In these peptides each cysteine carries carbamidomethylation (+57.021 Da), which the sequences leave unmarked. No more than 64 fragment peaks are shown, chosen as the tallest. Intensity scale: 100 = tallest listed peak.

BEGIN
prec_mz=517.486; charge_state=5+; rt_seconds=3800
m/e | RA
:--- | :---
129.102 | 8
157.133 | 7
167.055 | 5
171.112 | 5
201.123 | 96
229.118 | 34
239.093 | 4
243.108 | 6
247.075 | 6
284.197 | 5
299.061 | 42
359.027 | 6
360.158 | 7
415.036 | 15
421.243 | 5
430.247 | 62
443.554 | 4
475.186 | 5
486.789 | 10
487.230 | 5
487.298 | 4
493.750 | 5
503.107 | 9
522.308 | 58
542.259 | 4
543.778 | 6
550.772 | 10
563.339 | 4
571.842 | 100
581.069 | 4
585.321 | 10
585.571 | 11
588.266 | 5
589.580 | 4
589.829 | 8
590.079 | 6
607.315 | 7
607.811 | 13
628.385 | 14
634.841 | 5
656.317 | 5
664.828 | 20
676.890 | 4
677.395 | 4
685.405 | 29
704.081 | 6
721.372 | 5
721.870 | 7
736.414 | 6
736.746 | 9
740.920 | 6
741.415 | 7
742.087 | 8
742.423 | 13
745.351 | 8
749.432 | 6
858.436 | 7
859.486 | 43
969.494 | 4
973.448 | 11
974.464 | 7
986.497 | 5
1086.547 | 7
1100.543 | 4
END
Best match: DIMDLKQELQNLVAIPEKEKTK (99%)
Molecular formula: C113H195N29O37S; Share of listed intensity explained: 72%; Protein: bMERB domain-containing protein 1 (BMERB1, Q96MC5); Taxon: Homo sapiens; Precursor neutral mass: 2582.394 Da
Interpreted peaks: y7 = 859.486, y7^2 = 430.247, y8^2 = 486.789, y9^2 = 522.308, y10^2 = 571.842, y11^2 = 628.385, y12^2 = 685.405, y13^2 = 749.432, y19^3 = 742.087, b2 = 229.118, b3 = 360.158, b4 = 475.186, b5 = 588.266, b8^2 = 487.230, b9 = 1086.547, b9^2 = 543.778, b10^2 = 607.811, b11^2 = 664.828, b12^2 = 721.372, y1-H2O = 129.102, y7-H2O^2 = 421.243, y12-NH3^2 = 676.890, y13-NH3^2 = 740.920, b11-NH3^2 = 656.317, a2 = 201.123, VA internal = 171.112, QN internal = 243.108, MD internal = 247.075, LVA internal = 284.197, y12-NH3^2 M+1 = 677.395, b12^2 M+1 = 721.870, y13-NH3^2 M+1 = 741.415, y19^3 M+1 = 742.423

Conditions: The sample is from Homo sapiens. Proteolysis was carried out with trypsin. Fragmentation by HCD.